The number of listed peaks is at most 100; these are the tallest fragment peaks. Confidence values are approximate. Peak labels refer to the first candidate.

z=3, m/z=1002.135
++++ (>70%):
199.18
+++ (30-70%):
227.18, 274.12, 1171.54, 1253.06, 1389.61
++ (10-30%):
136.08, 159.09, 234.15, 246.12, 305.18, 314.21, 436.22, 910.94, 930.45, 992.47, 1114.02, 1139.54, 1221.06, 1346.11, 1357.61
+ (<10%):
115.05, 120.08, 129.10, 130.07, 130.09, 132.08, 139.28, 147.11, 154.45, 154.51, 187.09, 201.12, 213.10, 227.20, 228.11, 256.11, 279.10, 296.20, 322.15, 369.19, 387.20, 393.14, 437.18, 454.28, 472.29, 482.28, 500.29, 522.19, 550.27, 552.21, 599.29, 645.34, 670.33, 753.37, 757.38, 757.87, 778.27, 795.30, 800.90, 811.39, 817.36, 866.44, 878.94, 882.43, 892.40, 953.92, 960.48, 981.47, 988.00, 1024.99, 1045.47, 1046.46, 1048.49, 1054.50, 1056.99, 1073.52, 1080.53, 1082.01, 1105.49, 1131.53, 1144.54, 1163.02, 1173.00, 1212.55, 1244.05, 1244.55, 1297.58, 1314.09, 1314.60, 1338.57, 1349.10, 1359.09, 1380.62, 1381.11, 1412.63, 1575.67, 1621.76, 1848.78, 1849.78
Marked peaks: 129.10 y1-H2O | 130.09 y1-NH3 | 136.08 imm(Y) | 147.11 y1 | 159.09 imm(W) | 199.18 a2 | 201.12 IS internal | 227.18 b2 | 234.15 y2 | 246.12 SW-CO internal | 256.11 SW-H2O internal | 274.12 SW internal | 279.10 YD internal | 296.20 b3-H2O | 305.18 y3 | 314.21 b3 | 369.19 ISW-H2O internal | 387.20 ISW internal | 393.14 YDN internal | 436.22 y4 | 472.29 a4 | 482.28 b4-H2O | 500.29 b4 | 522.19 YDNE internal | 550.27 ISWY internal | 552.21 SWYD internal | 599.29 y5 | 645.34 b5-H2O | 670.33 y6 | 757.38 y13^2 | 800.90 y14^2 | 817.36 y7 | 866.44 y8-CH4SO | 878.94 y16-CH4SO^2 | 882.43 y15^2 | 910.94 y16^2 | 930.45 y8 | 960.48 y17-CH4SO^2 | 981.47 y9-CH4SO | 992.47 y17^2 | 1024.99 y18-CH4SO^2 | 1045.47 y9 | 1048.49 y18-NH3^2 | 1056.99 y18^2 | 1080.53 y10-CH4SO | 1082.01 y19-CH4SO^2 | 1114.02 y19^2 | 1139.54 y20-CH4SO^2 | 1144.54 y10 | 1163.02 y20-NH3^2 | 1171.54 y20^2 | 1221.06 y21-CH4SO^2 | 1244.05 y21-H2O^2 | 1244.55 y21-NH3^2 | 1253.06 y21^2 | 1346.11 y22^2 | 1357.61 y23-CH4SO^2 | 1380.62 y23-H2O^2 | 1381.11 y23-NH3^2 | 1389.61 y23^2
Putative peptide: LISWYDNEYGYSNRVVDLM[Oxidation]AYMASK
Confidence: firm, 99%
Share of listed intensity explained: 84% | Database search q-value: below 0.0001 | Neutral mass: 3003.383 Da

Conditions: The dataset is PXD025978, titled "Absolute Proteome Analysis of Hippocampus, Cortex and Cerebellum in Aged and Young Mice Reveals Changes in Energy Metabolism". The specimen is from Mus musculus. Recorded for this sample: strain: C57BL/10J; extract: SDS lysate, MED FASP LysC and trypsin digest. Protein digestion was performed with trypsin. Acquisition: HCD on Q Exactive HF.